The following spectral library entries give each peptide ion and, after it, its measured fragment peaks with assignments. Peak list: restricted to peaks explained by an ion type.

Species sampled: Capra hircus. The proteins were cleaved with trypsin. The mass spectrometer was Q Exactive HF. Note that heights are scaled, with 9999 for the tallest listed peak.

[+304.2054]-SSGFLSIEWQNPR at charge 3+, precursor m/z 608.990
BEGIN PEAKS
101.0714  1339 immonium Q
102.0554  1212 immonium E
112.0872  954 immonium R-NH3
159.0917  6217 immonium W
173.1283  3345 LS-CO internal
175.1193  2588 y1
183.1138  1158 LS-H2O internal
201.1237  1477 LS internal
255.1454  3746 y2-NH3
272.1721  4871 y2
305.2105  580 intact tag
369.1884  1901 y3-NH3
386.2129  2160 y3
392.2425  1638 b1
479.2743  1406 b2
497.2464  1608 y4-NH3
514.2725  3246 y4
518.2878  2066 b3-H2O
536.2961  9496 b3
655.3711  6011 a4
683.3629  9999 b4
700.3519  6086 y5
768.4545  704 a5
796.4485  1744 b5
811.3885  865 y6-H2O
812.3766  706 y6-NH3
829.3967  6600 y6
865.4710  4000 b6-H2O
883.4837  1288 b6
942.4834  1492 y7
1029.5204  2153 y8
END PEAKS
Probability: 99%

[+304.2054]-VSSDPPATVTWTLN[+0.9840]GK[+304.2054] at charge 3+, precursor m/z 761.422
BEGIN PEAKS
159.0913  3937 immonium W
305.2090  1422 intact tag
404.2769  2538 b1
451.3151  2463 y1
491.3044  559 b2
508.3363  2918 y2
623.3621  2156 y3
675.3585  714 b4-H2O
693.3684  9999 b4
736.4476  1167 y4
790.4246  1390 b5
837.4962  1292 y5
958.5117  918 b7
1023.5754  530 y6
1041.5452  1269 b8-H2O
1059.5608  1206 b8
END PEAKS
Probability: 99%